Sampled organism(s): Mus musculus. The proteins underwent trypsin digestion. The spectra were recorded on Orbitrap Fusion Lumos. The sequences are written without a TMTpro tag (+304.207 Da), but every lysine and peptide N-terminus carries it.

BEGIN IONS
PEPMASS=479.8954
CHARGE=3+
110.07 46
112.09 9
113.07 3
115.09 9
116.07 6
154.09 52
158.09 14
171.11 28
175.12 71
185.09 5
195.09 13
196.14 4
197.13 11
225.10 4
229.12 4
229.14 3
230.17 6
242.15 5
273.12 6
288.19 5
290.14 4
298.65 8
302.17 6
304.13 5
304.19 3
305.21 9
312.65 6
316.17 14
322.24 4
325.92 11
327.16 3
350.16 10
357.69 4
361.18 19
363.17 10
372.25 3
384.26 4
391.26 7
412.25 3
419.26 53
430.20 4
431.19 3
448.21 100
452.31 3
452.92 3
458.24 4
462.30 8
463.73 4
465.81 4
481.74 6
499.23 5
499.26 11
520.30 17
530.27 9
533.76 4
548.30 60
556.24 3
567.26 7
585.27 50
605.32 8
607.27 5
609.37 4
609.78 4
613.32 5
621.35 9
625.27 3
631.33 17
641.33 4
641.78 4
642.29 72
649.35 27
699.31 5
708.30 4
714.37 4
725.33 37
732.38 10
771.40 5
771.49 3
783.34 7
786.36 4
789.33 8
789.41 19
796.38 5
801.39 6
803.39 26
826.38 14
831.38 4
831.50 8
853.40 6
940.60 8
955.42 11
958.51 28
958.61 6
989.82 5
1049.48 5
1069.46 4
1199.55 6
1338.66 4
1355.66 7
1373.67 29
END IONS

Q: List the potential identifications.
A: NETM(+15.99)GHSADR (99%)

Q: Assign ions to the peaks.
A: y1 at 175.12, y2 at 290.14, y3 at 361.18, y4 at 448.21, y5 at 585.27, y6 at 642.29, y7 at 789.33, b1 at 419.26, b2 at 548.30, b3 at 649.35, b4 at 796.38, b5 at 853.40, y1-NH3 at 158.09, y2-NH3 at 273.12, y4-H2O at 430.20, y4-NH3 at 431.19, y5-H2O at 567.26, y6-H2O++ at 312.65, y7-CH4SO at 725.33, y8-CH4SO at 826.38, y9-CH4SO at 955.42, b3-H2O at 631.33, b4-CH4SO at 732.38, b5-CH4SO at 789.41, a1 at 391.26, a2 at 520.30, a3 at 621.35, internal-GH at 195.09, internal-HS at 225.10, immonium H at 110.07, immonium R-NH3 at 112.09, cleaved tag at 305.21

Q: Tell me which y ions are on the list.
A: y1, y2, y3, y4, y5, y6 and y7.